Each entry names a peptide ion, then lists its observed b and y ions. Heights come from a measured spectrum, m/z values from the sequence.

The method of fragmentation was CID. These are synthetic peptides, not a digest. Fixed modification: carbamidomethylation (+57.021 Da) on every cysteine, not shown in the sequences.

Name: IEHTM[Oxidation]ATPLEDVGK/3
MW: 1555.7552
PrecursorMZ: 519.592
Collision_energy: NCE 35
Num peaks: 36
147.113 1 y(1)
204.134 1 y(2)
241.124 1 b(4)^2+
243.134 3 b(2)
274.140 1 y(5)^2+
303.203 9 y(3)
314.642 1 b(5)^2+
330.682 1 y(6)^2+
350.160 3 b(6)^2+
379.208 57 y(7)^2+
380.193 3 b(3)
400.684 100 b(7)^2+
418.230 3 y(4)
429.732 3 y(8)^2+
449.210 5 b(8)^2+
465.251 3 y(9)^2+
505.752 10 b(9)^2+
538.768 1 y(10)^2+
547.272 7 y(5)
570.274 2 b(10)^2+
589.292 1 y(11)^2+
627.787 6 b(11)^2+
628.276 1 b(5)
657.822 2 y(12)^2+
660.356 8 y(6)
677.321 2 b(12)^2+
699.313 3 b(6)
722.343 2 y(13)^2+
757.409 97 y(7)
800.361 18 b(7)
858.457 1 y(8)
897.413 1 b(8)
929.494 1 y(9)
1010.498 1 b(9)
1139.540 1 b(10)
1254.567 1 b(11)

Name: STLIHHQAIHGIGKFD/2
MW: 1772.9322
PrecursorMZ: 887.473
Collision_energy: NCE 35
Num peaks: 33
281.113 4 y(2)
409.208 4 y(3)
444.738 3 b(8)^2+
466.230 43 y(4)
479.261 2 y(9)^2+
501.280 5 b(9)^2+
543.291 9 y(10)^2+
552.314 25 b(5)
569.809 2 b(10)^2+
579.314 24 y(5)
598.320 12 b(11)^2+
611.820 9 y(11)^2+
636.335 46 y(6)
654.862 53 b(12)^2+
680.349 57 y(12)^2+
683.373 3 b(13)^2+
689.373 32 b(6)
736.891 16 y(13)^2+
747.420 99 b(14)^2+
773.394 100 y(7)
793.434 13 y(14)^2+
817.432 33 b(7)
820.955 44 b(15)^2+
957.515 32 y(9)
1001.553 94 b(9)
1085.574 25 y(10)
1138.612 63 b(10)
1195.633 34 b(11)
1222.633 85 y(11)
1308.717 91 b(12)
1359.692 42 y(12)
1365.739 11 b(13)
1472.776 3 y(13)

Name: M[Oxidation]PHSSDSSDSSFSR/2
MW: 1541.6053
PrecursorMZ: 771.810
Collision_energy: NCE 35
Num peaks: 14
409.219 3 y(3)
496.251 1 y(4)
581.236 1 y(11)^2+
583.283 7 y(5)
641.238 14 b(12)^2+
649.766 100 y(12)^2+
671.245 2 b(6)
845.309 1 b(8)
872.374 8 y(8)
960.336 8 b(9)
987.401 2 y(9)
1074.433 5 y(10)
1161.465 10 y(11)
1395.577 2 y(13)

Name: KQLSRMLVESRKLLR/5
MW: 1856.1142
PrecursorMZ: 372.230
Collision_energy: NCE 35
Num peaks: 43
129.084 5 b(2)^2+
175.119 11 y(1)
177.132 1 y(4)^3+
201.147 9 y(3)^2+
205.131 1 b(5)^3+
229.142 3 b(4)^2+
229.166 3 y(5)^3+
248.811 1 b(6)^3+
257.161 2 b(2)
258.177 100 y(6)^3+
265.195 2 y(4)^2+
286.506 2 b(7)^3+
288.203 10 y(2)
301.191 5 y(7)^3+
307.193 5 b(5)^2+
334.214 5 y(8)^3+
362.543 12 b(9)^3+
386.761 28 y(6)^2+
391.553 2 b(10)^3+
401.287 9 y(3)
429.255 33 b(7)^2+
443.587 12 b(11)^3+
451.283 64 y(7)^2+
457.277 30 b(4)
467.622 15 y(11)^3+
478.789 7 b(8)^2+
486.285 12 b(12)^3+
496.633 7 y(12)^3+
500.817 56 y(8)^2+
523.980 1 b(13)^3+
529.382 4 y(4)
534.328 1 y(13)^3+
543.310 18 b(9)^2+
557.359 2 y(9)^2+
561.675 1 b(14)^3+
577.014 1 y(14)^3+
613.378 1 b(5)
664.877 1 b(11)^2+
685.483 1 y(5)
744.419 1 b(6)
744.446 1 y(12)^2+
785.466 1 b(13)^2+
857.503 1 b(7)

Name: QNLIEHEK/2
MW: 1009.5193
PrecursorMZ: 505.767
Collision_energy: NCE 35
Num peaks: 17
147.113 1 y(1)
243.109 1 b(2)
276.155 1 y(2)
328.174 1 y(5)^2+
356.193 1 b(3)
368.193 1 b(6)^2+
413.214 3 y(3)
432.714 3 b(7)^2+
441.738 4 y(7)^2+
469.277 1 b(4)
542.257 1 y(4)
598.320 1 b(5)
655.341 1 y(5)
735.378 1 b(6)
768.425 1 y(6)
864.421 21 b(7)
882.468 100 y(7)

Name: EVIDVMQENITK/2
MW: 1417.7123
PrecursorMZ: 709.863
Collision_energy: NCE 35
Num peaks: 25
229.118 9 b(2)
248.160 12 y(2)
342.202 3 b(3)
361.245 8 y(3)
432.218 4 y(7)^2+
457.229 10 b(4)
475.287 25 y(4)
481.752 2 y(8)^2+
539.266 10 y(9)^2+
556.298 26 b(5)
595.808 42 y(10)^2+
604.330 34 y(5)
645.342 10 y(11)^2+
687.338 23 b(6)
732.389 46 y(6)
815.397 8 b(7)
863.429 100 y(7)
944.439 8 b(8)
962.498 19 y(8)
1058.482 5 b(9)
1077.525 30 y(9)
1171.566 18 b(10)
1190.609 14 y(10)
1272.614 7 b(11)
1289.677 2 y(11)

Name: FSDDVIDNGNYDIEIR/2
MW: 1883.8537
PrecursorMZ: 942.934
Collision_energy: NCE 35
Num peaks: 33
288.203 7 y(2)
350.135 2 b(3)
417.246 21 y(3)
465.162 9 b(4)
490.246 1 y(8)^2+
530.330 18 y(4)
547.267 4 y(9)^2+
564.230 22 b(5)
604.781 2 y(10)^2+
645.357 22 y(5)
661.323 8 y(11)^2+
677.314 31 b(6)
768.370 6 y(13)^2+
792.341 14 b(7)
808.420 11 y(6)
869.400 25 y(15)^2+
906.384 20 b(8)
922.463 11 y(7)
963.405 4 b(9)
979.484 42 y(8)
1077.448 4 b(10)
1093.527 23 y(9)
1208.554 100 y(10)
1240.512 6 b(11)
1321.638 41 y(11)
1355.539 4 b(12)
1420.707 6 y(12)
1468.623 5 b(13)
1535.734 4 y(13)
1597.665 3 b(14)
1650.761 1 y(14)
1710.749 4 b(15)
1737.793 3 y(15)

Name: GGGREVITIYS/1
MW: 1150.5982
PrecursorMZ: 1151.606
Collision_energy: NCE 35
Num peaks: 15
328.173 2 b(4)
382.197 1 y(3)
457.215 10 b(5)
483.245 1 y(4)
556.284 8 b(6)
596.329 1 y(5)
669.368 13 b(7)
695.397 1 y(6)
770.416 11 b(8)
824.440 1 y(7)
883.500 33 b(9)
980.541 5 y(8)
1037.563 21 y(9)
1046.563 100 b(10)
1094.584 2 y(10)

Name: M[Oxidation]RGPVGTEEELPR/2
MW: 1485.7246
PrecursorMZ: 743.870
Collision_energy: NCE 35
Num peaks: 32
272.172 100 y(2)
304.144 1 b(2)
358.181 3 b(7)^2+
361.165 1 b(3)
385.256 4 y(3)
437.219 1 y(7)^2+
458.218 2 b(4)
465.730 1 y(8)^2+
487.224 3 b(9)^2+
514.298 9 y(4)
515.264 4 y(9)^2+
551.745 3 b(10)^2+
557.286 5 b(5)
592.301 1 y(11)^2+
608.287 4 b(11)^2+
614.308 6 b(6)
643.341 6 y(5)
656.814 4 b(12)^2+
670.352 6 y(12)^2+
715.356 55 b(7)
772.384 3 y(6)
844.398 30 b(8)
873.431 1 y(7)
930.453 2 y(8)
973.441 28 b(9)
1029.521 4 y(9)
1102.483 2 b(10)
1126.574 2 y(10)
1183.595 3 y(11)
1215.567 3 b(11)
1312.620 2 b(12)
1339.696 6 y(12)

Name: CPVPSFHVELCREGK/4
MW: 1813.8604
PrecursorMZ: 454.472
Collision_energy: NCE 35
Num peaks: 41
147.113 2 y(1)
163.764 1 y(4)^3+
167.092 1 y(3)^2+
204.134 6 y(2)
217.108 1 y(5)^3+
245.143 1 y(4)^2+
254.802 1 y(6)^3+
258.091 3 b(2)
325.158 1 y(5)^2+
333.177 1 y(3)
357.159 10 b(3)
376.526 19 y(9)^3+
381.700 8 y(6)^2+
413.189 9 b(7)^2+
454.212 1 b(4)
454.559 1 y(11)^3+
486.910 100 y(12)^3+
489.278 2 y(4)
494.904 2 b(12)^3+
495.755 26 y(8)^2+
519.933 26 y(13)^3+
527.245 3 b(9)^2+
537.918 17 b(13)^3+
541.244 3 b(5)
552.284 7 y(14)^3+
556.926 17 b(14)^3+
564.285 17 y(9)^2+
583.787 2 b(10)^2+
637.819 5 y(10)^2+
649.309 2 y(5)
663.802 2 b(11)^2+
681.335 10 y(11)^2+
688.312 4 b(6)
729.862 33 y(12)^2+
741.853 1 b(12)^2+
762.393 2 y(6)
779.396 1 y(13)^2+
806.374 1 b(13)^2+
825.371 1 b(7)
891.435 1 y(7)
990.504 1 y(8)

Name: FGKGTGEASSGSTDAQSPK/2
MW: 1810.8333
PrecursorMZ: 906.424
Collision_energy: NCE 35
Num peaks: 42
331.198 23 y(3)
333.192 8 b(3)
390.214 10 b(4)
418.201 1 b(9)^2+
459.256 6 y(4)
489.230 3 y(10)^2+
490.228 1 b(11)^2+
491.261 13 b(5)
530.293 66 y(5)
548.283 6 b(6)
584.267 2 b(13)^2+
641.781 6 b(14)^2+
645.320 12 y(6)
661.297 1 y(14)^2+
677.299 28 b(15)^2+
677.325 28 b(7)
740.332 3 y(16)^2+
741.329 2 b(16)^2+
746.368 15 y(7)
748.362 37 b(8)
804.379 73 y(17)^2+
833.371 51 b(18)^2+
833.400 51 y(8)
835.394 24 b(9)
890.421 50 y(9)
922.427 15 b(10)
977.453 45 y(10)
979.448 8 b(11)
1064.485 84 y(11)
1066.480 10 b(12)
1135.523 100 y(12)
1167.528 6 b(13)
1264.565 28 y(13)
1282.555 65 b(14)
1321.587 47 y(14)
1353.592 8 b(15)
1422.634 21 y(15)
1479.656 63 y(16)
1481.650 21 b(16)
1568.682 25 b(17)
1607.751 1 y(17)
1665.735 1 b(18)